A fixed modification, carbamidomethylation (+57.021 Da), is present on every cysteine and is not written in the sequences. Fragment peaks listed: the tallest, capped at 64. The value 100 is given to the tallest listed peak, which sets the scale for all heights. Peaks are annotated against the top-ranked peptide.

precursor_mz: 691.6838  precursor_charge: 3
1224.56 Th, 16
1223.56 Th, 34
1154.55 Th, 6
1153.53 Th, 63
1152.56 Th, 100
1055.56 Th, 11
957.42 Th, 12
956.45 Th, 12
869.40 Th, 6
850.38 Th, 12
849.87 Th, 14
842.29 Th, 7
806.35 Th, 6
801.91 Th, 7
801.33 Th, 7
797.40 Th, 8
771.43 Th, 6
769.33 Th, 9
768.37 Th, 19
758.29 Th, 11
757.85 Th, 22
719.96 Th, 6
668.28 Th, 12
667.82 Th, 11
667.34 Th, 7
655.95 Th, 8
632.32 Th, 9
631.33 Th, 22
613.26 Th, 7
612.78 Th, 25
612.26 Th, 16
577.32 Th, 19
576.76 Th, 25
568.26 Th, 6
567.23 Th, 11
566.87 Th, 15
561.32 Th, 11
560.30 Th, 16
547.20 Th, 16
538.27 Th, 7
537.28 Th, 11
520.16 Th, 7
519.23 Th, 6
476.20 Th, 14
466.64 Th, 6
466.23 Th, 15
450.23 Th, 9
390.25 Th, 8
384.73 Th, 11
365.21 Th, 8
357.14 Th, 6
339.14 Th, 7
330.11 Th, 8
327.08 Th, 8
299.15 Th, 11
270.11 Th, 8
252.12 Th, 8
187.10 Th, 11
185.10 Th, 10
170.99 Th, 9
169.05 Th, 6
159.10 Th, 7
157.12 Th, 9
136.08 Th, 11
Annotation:
136.08 → immonium Y
157.12 → y1-H2O
159.10 → a2
169.05 → b2-H2O
187.10 → b2
252.12 → y4^2
270.11 → b3-H2O
357.14 → b4-H2O
384.73 → y7^2
390.25 → y3
519.23 → y10-H2O^2
560.30 → y5
567.23 → y16^3
576.76 → y11^2
612.78 → y12^2
631.33 → y6
632.32 → y6 isotope
667.34 → y13-H2O^2
758.29 → y14^2
768.37 → y7
769.33 → y7 isotope
801.33 → y15^2
842.29 → b17^2
849.87 → y16^2
850.38 → b8
869.40 → y8
956.45 → y9
1055.56 → y10
1152.56 → y11
1153.53 → y11 isotope
1223.56 → y12
1224.56 → y12 isotope
Putative IDs:
1) VSTSPSYQAPVSTHAGINTR 0.99
PTMs: none; Formula: C88H141N27O31; Calculated monoisotopic mass: 2072.0287 Da; Bond coverage: 14 of 19; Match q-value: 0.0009

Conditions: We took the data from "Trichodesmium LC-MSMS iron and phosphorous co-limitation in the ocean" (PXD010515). The sample was obtained from Trichodesmium erythraeum IMS101. The sample: strain: IMS101. enzyme=trypsin. The instrument in this experiment was Orbitrap Fusion. Expect fragment mass errors of up to 0.5 m/z.